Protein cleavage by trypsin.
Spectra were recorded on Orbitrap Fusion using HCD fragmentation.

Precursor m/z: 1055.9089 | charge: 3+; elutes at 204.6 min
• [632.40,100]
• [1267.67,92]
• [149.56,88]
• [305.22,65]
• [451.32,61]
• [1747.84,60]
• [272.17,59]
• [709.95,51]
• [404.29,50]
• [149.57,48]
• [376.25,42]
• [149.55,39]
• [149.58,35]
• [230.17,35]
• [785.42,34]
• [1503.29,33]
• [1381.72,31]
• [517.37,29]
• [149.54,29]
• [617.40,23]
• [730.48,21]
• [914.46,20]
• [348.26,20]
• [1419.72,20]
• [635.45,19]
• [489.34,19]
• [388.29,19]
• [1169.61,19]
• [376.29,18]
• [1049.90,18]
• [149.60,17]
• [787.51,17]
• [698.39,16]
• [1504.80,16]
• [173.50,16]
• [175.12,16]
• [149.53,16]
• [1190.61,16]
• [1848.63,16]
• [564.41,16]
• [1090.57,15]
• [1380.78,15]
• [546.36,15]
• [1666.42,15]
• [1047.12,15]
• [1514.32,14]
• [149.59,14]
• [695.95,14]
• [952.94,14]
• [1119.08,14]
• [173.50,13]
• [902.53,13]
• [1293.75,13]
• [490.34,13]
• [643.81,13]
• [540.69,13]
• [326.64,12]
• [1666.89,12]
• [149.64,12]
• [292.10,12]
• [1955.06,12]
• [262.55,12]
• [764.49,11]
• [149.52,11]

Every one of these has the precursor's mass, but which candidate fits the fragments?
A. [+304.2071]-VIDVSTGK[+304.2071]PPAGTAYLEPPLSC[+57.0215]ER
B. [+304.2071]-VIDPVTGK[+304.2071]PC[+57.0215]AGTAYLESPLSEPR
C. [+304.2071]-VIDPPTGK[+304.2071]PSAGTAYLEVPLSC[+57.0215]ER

B, that is, [+304.2071]-VIDPVTGK[+304.2071]PC[+57.0215]AGTAYLESPLSEPR. Matching the b and y ions to the spectrum gives 6 for A, 18 for B and 6 for C.

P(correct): 99%
Peak annotations: 632.40 b3 | 1267.67 y21^2 | 305.22 whole tag | 1747.84 y16 | 272.17 y2 | 709.95 b8^2 | 404.29 b1 | 785.42 y7 | 1381.72 y23^2 | 517.37 b2 | 914.46 y8 | 1419.72 y13 | 1169.61 y19^2 | 376.29 a1 | 1049.90 precursor-H2O^3 | 787.51 PVTGK[+304.2071] internal | 698.39 y6 | 175.12 y1 | 1190.61 y10 | 1090.57 y17^2 | 1119.08 y18^2 | 902.53 b12^2 | 490.34 GK[+304.2071] internal